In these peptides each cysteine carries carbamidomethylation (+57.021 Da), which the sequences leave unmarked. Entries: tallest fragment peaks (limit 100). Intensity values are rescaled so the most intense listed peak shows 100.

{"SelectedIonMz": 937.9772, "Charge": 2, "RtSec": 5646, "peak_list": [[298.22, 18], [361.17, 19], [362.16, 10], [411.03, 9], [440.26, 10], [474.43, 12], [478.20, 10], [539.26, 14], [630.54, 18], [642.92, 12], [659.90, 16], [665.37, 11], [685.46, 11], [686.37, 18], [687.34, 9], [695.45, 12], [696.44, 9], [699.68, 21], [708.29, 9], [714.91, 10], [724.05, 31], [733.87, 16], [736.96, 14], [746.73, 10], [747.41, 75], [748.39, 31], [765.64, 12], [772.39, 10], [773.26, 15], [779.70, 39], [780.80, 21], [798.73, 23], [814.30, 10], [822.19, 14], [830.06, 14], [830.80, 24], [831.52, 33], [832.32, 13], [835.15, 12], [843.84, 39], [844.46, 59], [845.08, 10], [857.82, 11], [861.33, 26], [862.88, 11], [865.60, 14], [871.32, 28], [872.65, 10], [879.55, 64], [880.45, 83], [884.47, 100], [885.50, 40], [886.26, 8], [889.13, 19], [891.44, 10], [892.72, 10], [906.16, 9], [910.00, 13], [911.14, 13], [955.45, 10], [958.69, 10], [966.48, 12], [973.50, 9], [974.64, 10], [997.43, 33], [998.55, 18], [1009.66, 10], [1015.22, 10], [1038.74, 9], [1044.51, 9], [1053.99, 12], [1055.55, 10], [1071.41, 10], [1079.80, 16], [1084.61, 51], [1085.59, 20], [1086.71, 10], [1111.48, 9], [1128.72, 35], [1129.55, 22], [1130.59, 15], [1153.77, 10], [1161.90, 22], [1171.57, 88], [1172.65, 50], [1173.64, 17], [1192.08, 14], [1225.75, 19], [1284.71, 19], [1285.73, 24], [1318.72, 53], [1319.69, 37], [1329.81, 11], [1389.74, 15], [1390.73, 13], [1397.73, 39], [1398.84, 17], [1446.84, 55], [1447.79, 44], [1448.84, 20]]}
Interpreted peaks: 478.20 -> y4, 747.41 -> y6, 884.47 -> y7, 997.43 -> y8, 1084.61 -> y9, 1171.57 -> y10, 1318.72 -> y11, 659.90 -> y11^2, 1389.74 -> y12, 695.45 -> y12^2, 1446.84 -> y13, 724.05 -> y13^2, 880.45 -> y16^2, 1128.72 -> b11, 1284.71 -> b12, 1397.73 -> b13, 879.55 -> b16^2, 298.22 -> b3-H2O, 539.26 -> b6-H2O, 686.37 -> b7-H2O, 973.50 -> b10-H2O, 687.34 -> b7-H2O+i, 748.39 -> y6+i, 885.50 -> y7+i, 998.55 -> y8+i, 1085.59 -> y9+i, 1129.55 -> b11+i, 1172.65 -> y10+i, 1319.69 -> y11+i, 1390.73 -> y12+i, 1398.84 -> b13+i, 1447.79 -> y13+i
Best candidate: DVTIGAFSSLHRICEAV - confident
Theoretical neutral mass: 1873.9356 Da
Precursor mass error: +2.2 ppm
Share of listed intensity explained: 52%
Bonds covered: 12 of 16
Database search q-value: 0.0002
Source protein: ATP-dependent 6-phosphofructokinase (pfk1, O42938)
Location: 352-368
Organism: Schizosaccharomyces pombe

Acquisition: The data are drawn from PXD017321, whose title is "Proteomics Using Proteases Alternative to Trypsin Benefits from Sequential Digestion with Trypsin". The sample material stems from Schizosaccharomyces pombe OY26. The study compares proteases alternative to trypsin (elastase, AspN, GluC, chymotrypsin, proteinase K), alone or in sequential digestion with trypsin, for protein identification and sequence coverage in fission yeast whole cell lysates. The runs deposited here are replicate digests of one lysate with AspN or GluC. Digest: Asp-N. Spectra were recorded on LTQ Orbitrap Elite using CID fragmentation. The fragment scans are low resolution (about ±0.5 m/z).